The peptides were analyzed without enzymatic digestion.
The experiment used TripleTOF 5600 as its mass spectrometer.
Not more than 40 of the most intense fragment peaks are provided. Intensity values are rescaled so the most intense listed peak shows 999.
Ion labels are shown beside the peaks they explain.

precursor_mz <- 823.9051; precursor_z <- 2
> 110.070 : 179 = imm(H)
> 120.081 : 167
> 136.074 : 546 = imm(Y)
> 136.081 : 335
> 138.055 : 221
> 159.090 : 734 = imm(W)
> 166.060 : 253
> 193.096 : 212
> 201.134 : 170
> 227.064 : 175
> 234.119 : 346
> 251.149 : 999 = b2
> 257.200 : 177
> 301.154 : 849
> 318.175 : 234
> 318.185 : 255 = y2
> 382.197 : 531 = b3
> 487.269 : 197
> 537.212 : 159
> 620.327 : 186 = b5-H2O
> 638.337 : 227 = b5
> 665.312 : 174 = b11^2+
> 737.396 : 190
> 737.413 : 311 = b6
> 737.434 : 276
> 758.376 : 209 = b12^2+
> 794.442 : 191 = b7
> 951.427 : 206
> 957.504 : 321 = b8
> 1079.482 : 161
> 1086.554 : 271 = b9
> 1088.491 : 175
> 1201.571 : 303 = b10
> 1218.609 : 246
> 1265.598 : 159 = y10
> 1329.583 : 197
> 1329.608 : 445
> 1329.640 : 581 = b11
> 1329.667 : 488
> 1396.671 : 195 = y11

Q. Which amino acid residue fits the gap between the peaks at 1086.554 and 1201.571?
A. The distance between the peaks is 115.017, which fits the residue mass of aspartate (D), 115.027.

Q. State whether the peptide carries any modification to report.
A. None.

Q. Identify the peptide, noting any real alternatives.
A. IHMKQVGYEDQWL
Confidence: very strong
Could also be: -

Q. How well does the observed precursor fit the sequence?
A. m/z (calc) = 823.9034; error = +2.1 ppm.

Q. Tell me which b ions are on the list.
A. b2, b3, b5, b6, b7, b8, b9, b10, b11 and b12.

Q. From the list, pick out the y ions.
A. y2, y10 and y11.

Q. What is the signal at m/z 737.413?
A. m/z 737.413 is assigned as b6, that is, the first 6 residues (IHMKQV), charge 1+.